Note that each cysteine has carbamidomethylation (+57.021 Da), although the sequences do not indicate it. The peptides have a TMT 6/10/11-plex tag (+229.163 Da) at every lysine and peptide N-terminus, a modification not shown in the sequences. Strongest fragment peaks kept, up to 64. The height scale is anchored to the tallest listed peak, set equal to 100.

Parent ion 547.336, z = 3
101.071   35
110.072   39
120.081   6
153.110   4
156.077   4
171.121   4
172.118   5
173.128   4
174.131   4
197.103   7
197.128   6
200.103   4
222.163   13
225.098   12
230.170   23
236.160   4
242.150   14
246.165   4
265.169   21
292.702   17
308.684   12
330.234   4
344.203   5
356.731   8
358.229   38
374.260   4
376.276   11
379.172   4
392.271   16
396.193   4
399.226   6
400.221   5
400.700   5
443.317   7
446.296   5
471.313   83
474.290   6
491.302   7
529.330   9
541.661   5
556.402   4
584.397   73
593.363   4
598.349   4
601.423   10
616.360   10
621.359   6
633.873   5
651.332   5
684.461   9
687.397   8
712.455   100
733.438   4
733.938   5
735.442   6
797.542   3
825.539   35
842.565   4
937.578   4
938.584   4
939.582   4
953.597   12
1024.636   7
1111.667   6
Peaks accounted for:
mz,ion
101.071,Q immonium
110.072,H immonium
200.103,internal-QA
230.170,intact tag
242.150,internal-LQ
265.169,y2^2+
308.684,y3^2+
330.234,a1
344.203,y4^2+
358.229,b1
376.276,y1
399.226,y5-H2O^2+
400.221,internal-LQAS
443.317,a2
471.313,b2
529.330,y2
541.661,precursor-NH3^3+
556.402,a3
584.397,b3
598.349,y3-H2O
616.360,y3
684.461,a4
687.397,y4
712.455,b4
797.542,a5
825.539,b5
953.597,b6
1024.636,b7
1111.667,b8
Rank 1: QILQLQASH[+15.9949]K (confidence 0.90)
PTMs: oxidation on H9; Calculated monoisotopic mass: 1638.9823 Da; Share of listed intensity explained: 73%; Bonds covered: 9 of 9; Source protein: Ribosome-binding protein 1 (Rrbp1, F1M853); Protein positions: 915-924

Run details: Species of origin: Rattus norvegicus. The proteins were cleaved with trypsin. The fragmentation method was HCD, and the measurements were made on Q Exactive.